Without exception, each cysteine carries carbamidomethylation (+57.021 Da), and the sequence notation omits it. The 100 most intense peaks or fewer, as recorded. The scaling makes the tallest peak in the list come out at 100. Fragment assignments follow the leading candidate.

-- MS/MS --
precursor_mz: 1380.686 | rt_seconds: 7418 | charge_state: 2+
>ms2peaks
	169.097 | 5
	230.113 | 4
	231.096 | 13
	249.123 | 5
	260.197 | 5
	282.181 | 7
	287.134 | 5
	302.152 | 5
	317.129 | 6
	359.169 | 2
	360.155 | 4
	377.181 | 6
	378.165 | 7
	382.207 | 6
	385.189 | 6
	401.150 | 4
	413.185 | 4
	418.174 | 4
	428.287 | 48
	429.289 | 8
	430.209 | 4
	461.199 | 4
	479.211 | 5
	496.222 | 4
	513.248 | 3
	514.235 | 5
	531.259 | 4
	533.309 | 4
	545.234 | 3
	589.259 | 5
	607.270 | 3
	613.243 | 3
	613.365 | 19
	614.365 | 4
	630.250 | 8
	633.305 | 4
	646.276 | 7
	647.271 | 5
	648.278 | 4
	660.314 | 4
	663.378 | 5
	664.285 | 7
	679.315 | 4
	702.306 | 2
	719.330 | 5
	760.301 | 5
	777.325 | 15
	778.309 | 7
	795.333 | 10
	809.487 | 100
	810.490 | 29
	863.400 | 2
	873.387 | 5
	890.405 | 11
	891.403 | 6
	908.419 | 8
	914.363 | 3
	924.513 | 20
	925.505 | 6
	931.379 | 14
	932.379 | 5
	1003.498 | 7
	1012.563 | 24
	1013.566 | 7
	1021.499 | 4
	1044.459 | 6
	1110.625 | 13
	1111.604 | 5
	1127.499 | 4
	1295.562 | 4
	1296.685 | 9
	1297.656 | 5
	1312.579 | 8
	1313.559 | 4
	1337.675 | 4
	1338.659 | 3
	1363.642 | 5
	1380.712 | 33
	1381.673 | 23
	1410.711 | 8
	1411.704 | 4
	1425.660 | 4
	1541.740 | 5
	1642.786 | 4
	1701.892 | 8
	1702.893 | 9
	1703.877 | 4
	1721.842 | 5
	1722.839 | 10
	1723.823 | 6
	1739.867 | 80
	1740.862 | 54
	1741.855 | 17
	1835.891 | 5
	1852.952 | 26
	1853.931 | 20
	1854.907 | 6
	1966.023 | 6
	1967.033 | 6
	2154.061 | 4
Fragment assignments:
260.197,y2
428.287,y4
613.365,y6
809.487,y8
924.513,y9
1110.625,y11
1296.685,y13
1410.711,y14
1541.740,y15
1642.786,y16
1739.867,y17
1852.952,y18
1966.023,y19
2154.061,y21
231.096,b2
378.165,b3
479.211,b4
607.270,b5
664.285,b6
795.333,b7
908.419,b8
1021.499,b9
1721.842,y17-H2O
1722.839,y17-NH3
1835.891,y18-NH3
360.155,b3-H2O
461.199,b4-H2O
589.259,b5-H2O
646.276,b6-H2O
647.271,b6-NH3
777.325,b7-H2O
778.309,b7-NH3
890.405,b8-H2O
1003.498,b9-H2O
169.097,internal PA
230.113,internal TQ
249.123,internal FT
282.181,internal PAL
287.134,internal TQG
302.152,internal GMI
317.129,internal QGM
359.169,internal FTQ-H2O
377.181,internal FTQ
382.207,internal PVGQ
418.174,internal TQGM
430.209,internal QGMI
630.250,internal PTMNGE
429.289,y4 isotope
614.365,y6 isotope
648.278,b6-NH3 isotope
810.490,y8 isotope
891.403,b8-H2O isotope
1411.704,y14 isotope
1740.862,y17 isotope
1741.855,y17 2nd isotope
1967.033,y19 isotope
Best match: TEFTQGMILPTMNGESVDPVGQPALK
Posterior probability: 99%
Mods: none
Elemental formula: C120H194N30O40S2
Theoretical neutral mass: 2759.3510 Da
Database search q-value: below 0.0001
Precursor neutral mass: 2759.357 Da
Stretches of unproven order: T1-E2, G14-E15, S16-V17, P19-V20, G21-Q22, P23-A24, L25-K26

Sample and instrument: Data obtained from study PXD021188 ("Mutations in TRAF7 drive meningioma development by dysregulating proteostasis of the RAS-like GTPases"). Origin (species): Homo sapiens. Recorded for this sample: material: primary meningeal cells; extract: tryptic digest, total proteome. The proteins underwent trypsin digestion. Acquisition instrument: Q Exactive HF.